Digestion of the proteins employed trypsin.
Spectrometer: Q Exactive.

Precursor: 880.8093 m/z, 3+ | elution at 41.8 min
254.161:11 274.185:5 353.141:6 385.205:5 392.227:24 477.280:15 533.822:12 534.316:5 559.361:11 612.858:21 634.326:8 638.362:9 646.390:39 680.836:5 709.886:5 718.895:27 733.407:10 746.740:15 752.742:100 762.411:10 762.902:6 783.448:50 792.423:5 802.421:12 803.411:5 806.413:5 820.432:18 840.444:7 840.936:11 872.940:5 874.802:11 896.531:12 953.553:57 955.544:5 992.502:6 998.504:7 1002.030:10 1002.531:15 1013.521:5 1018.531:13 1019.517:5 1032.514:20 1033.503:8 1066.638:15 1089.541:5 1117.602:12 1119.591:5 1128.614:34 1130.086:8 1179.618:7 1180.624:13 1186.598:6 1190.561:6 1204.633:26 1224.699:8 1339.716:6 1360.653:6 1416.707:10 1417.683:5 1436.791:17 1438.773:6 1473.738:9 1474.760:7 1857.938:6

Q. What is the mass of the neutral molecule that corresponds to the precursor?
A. Take the m/z, subtract 1.00728, multiply what remains by 3, and you get 2639.406 Da.

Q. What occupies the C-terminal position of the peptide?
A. R (arginine).

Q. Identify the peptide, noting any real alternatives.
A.
1) AVVDPRPPGEVSPDGTLGLHSSVVVR [0.99]

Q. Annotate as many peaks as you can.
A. 254.16 (internal PR), 274.19 (y2+), 385.21 (b4+), 392.23 (y7++), 477.28 (y9++), 533.82 (y10++), 559.36 (y5+), 612.86 (y12++), 634.33 (internal PRPPGE), 638.36 (b6+), 646.39 (y6+), 709.89 (y14-H2O++), 718.90 (y14++), 762.41 (y15++), 783.45 (y7+), 872.94 (b18++), 874.80 (precursor-H2O+++), 896.53 (y8+), 953.55 (y9+), 1002.03 (y20++), 1002.53 (y20++ 13C), 1018.53 (b10+), 1066.64 (y10+), 1117.60 (b11+), 1119.59 (y22-H2O++), 1128.61 (y22++), 1204.63 (b12+), 1224.70 (y12+), 1339.72 (y13+), 1416.71 (b14+), 1436.79 (y14+), 1473.74 (b15+)